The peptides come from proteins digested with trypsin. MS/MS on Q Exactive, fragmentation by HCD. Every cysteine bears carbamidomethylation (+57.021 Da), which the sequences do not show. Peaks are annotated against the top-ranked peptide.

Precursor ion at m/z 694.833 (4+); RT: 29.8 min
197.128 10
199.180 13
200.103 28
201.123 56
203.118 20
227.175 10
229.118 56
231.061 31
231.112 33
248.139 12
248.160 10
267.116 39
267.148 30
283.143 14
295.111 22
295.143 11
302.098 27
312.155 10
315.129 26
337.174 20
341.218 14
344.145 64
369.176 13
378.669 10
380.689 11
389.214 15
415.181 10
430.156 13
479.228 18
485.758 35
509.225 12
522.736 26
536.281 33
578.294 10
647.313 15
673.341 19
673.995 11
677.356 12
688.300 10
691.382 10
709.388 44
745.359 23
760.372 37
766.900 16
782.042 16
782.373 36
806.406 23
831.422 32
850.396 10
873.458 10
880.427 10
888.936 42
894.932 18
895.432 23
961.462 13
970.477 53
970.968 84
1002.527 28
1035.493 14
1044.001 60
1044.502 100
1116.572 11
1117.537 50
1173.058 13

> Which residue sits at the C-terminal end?
It is arginine (R).

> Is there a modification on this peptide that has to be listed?
No, nothing to report.

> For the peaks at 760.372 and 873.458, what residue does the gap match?
Delta = 113.086; match: leucine or isoleucine (L/I) (residue mass 113.084).

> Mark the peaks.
{"int. AQ": 200.103, "a2": 201.123, "b2": 229.118, "int. DD": 231.061, "int. FF-CO": 267.148, "int. FF": 295.143, "int. DDA": 302.098, "int. DAQ": 315.129, "y5²⁺": 337.174, "b3": 344.145, "y6²⁺": 380.689, "y3": 389.214, "b4": 415.181, "int. DDAQ": 430.156, "y8²⁺": 485.758, "y4": 536.281, "y15³⁺": 647.313, "y5": 673.341, "y11²⁺": 709.388, "y17³⁺": 745.359, "y6": 760.372, "y12²⁺": 766.900, "y13²⁺": 831.422, "y7": 873.458, "y14-NH3²⁺": 880.427, "y14²⁺": 888.936, "y15-H2O²⁺": 961.462, "y16-NH3²⁺": 1035.493, "y16²⁺": 1044.001, "y16²⁺ 13C": 1044.502, "y17²⁺": 1117.537, "y18-NH3²⁺": 1173.058}

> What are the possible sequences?
LDDAQFFYDEDRKYPLSHFVDR
Probability: 0.99
Likely interfering peptide: M(ox)FTEGTHFNPVDLVCATK [z=3] - y2 248.160, b2 295.111, y4 479.228, y5 578.294, y6 691.382, y7 806.406, y9 1002.527, y10 1116.572